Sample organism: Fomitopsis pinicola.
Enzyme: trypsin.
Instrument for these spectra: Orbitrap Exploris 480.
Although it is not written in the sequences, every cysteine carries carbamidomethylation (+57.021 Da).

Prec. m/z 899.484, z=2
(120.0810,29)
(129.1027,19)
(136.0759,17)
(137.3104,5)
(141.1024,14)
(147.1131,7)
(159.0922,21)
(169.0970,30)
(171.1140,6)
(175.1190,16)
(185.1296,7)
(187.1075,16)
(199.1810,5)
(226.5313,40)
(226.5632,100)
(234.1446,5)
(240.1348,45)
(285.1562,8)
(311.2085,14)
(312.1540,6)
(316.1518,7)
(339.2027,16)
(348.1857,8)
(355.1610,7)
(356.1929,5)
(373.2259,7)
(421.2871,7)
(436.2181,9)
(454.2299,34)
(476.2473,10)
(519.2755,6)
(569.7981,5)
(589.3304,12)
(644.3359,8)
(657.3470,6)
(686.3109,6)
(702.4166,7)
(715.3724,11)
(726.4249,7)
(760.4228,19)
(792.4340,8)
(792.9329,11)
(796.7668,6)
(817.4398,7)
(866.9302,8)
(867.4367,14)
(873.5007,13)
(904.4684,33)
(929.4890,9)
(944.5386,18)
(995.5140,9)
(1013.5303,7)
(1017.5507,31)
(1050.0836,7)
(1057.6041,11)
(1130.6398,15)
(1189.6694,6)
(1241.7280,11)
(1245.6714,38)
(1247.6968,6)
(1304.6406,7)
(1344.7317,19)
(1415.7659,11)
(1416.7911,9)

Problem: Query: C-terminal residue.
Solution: Lysine [K].

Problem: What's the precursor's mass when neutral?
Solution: 1796.953 Da, found by subtracting 1.00728 from the m/z and multiplying the difference by 2.

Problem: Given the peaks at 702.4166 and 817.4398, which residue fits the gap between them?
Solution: The gap equals 115.0232 and corresponds to aspartate (D), which has a residue mass of 115.0269.

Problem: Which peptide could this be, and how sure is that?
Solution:
1. DVPAAVDIISDILQNSK (very high, 99%)

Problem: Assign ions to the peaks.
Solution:
y(1): 147.1131
y(2): 234.1446
y(3): 348.1857
y(4): 476.2473
y(5): 589.3304
y(6): 702.4166
y(7): 817.4398
y(8): 904.4684
y(9): 1017.5507
y(10): 1130.6398
y(11): 1245.6714
y(12): 1344.7317
y(13): 1415.7659
y(15)(2+): 792.4340
b(3): 312.1540
b(5): 454.2299
y(1)-H2O: 129.1027
b(5)-H2O: 436.2181
a(2): 187.1075
internal-PAA: 240.1348
internal-ISD: 316.1518
internal-VPAA: 339.2027
internal-LQN: 356.1929
y(15)(2+) 13C: 792.9329